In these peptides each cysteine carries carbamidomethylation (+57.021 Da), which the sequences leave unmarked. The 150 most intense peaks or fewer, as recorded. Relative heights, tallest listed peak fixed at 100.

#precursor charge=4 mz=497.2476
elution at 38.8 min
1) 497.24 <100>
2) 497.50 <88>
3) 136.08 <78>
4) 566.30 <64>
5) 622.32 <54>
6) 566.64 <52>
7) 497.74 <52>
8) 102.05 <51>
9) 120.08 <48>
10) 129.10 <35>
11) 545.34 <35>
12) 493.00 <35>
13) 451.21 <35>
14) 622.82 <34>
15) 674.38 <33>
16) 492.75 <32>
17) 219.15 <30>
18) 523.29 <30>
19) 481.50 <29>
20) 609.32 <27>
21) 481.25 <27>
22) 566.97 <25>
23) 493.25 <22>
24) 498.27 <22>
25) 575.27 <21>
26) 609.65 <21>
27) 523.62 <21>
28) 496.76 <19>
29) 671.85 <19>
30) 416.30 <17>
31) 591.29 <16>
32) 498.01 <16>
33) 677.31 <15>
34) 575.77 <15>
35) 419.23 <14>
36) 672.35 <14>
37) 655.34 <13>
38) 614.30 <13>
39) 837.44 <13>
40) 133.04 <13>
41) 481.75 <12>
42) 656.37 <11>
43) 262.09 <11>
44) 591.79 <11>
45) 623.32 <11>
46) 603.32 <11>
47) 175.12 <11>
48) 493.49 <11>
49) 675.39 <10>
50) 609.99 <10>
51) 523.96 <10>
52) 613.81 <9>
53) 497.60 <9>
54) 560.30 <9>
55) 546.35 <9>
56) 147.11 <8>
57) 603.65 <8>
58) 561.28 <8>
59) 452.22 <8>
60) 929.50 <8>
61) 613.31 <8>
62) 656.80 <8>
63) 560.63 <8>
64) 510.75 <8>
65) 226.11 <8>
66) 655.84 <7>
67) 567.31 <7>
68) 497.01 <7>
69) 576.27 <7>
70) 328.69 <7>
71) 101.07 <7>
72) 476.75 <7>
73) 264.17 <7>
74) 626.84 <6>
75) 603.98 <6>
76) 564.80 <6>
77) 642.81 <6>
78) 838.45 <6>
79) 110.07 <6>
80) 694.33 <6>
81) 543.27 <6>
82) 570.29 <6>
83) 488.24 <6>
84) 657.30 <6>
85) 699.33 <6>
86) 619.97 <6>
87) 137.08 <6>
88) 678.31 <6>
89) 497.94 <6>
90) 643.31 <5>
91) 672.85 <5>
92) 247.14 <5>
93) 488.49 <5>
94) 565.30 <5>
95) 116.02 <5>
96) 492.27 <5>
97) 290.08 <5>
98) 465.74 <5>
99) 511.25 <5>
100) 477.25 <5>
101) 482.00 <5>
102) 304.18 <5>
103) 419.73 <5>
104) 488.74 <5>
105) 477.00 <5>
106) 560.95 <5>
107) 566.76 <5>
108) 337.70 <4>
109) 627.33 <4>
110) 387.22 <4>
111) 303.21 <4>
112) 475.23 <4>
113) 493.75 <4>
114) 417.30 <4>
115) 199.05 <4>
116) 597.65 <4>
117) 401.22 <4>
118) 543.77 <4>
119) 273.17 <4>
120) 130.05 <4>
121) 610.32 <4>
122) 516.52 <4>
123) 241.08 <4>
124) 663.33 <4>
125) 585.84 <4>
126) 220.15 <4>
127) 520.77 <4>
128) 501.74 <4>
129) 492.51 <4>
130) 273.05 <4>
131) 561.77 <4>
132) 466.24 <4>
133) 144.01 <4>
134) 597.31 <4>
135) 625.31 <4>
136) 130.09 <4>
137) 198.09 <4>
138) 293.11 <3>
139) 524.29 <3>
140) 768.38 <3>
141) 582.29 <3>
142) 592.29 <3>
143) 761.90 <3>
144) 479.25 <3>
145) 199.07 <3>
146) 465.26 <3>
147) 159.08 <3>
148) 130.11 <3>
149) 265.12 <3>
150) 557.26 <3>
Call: RFM(ox)PEKGSAEYEELRK, 99%
Theoretical neutral mass: 1984.9677 Da; Precursor mass error: -3.2 ppm; Intensity explained: 52%; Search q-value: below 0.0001; Observed mass: 1984.961 Da; Order taken from the database: R1-F2, P4-E5, G7-S8
Peak identities: y1 147.11, y2 303.21, y3 416.30, y4 545.34, y4²⁺ 273.17, y5 674.38, y5²⁺ 337.70, y6 837.44, y6²⁺ 419.23, y10²⁺ 591.29, y11²⁺ 655.34, y13²⁺ 768.38, b2 304.18, b3 451.21, b3²⁺ 226.11, b5 677.31, b8²⁺ 475.23, b9²⁺ 510.75, b10²⁺ 575.27, b11²⁺ 656.80, y1-H2O 129.10, y1-NH3 130.09, y4-H2O²⁺ 264.17, y5-H2O 656.37, y5-H2O²⁺ 328.69, y10-H2O²⁺ 582.29, b3-CH4SO 387.22, b5-CH4SO 613.31, b9-H2O²⁺ 501.74, b10-NH3²⁺ 566.76, parent-CH4SO⁴⁺ 481.25, parent-H2O⁴⁺ 492.75, parent-NH3⁴⁺ 493.00, parent⁴⁺ 497.24, int. SA 159.08, int. EY-CO 265.12, int. EY 293.11, int. PEKGSA 570.29, imm E 102.05, imm F 120.08, imm Y 136.08, y1-H2O isotope 130.11, imm Y isotope 137.08, y3 isotope 417.30, y6²⁺ isotope 419.73, b3 isotope 452.22, parent-CH4SO⁴⁺ isotope 481.50, parent-CH4SO⁴⁺ 2nd isotope 481.75, parent-CH4SO⁴⁺ 3rd isotope 482.00, parent-NH3⁴⁺ isotope 493.25, parent-NH3⁴⁺ 2nd isotope 493.49, parent-NH3⁴⁺ 3rd isotope 493.75, parent⁴⁺ isotope 497.50, b9²⁺ isotope 511.25, b10²⁺ isotope 575.77, b10²⁺ 2nd isotope 576.27, y10²⁺ isotope 591.79, y10²⁺ 2nd isotope 592.29, y11²⁺ isotope 655.84, y5 isotope 675.39, b5 isotope 678.31, y6 isotope 838.45

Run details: Recorded for this sample: material: tempeh; extract: SDS lysate, S-Trap tryptic peptides. Peptides were produced with trypsin as the protease. Acquisition: HCD on Orbitrap Exploris 480.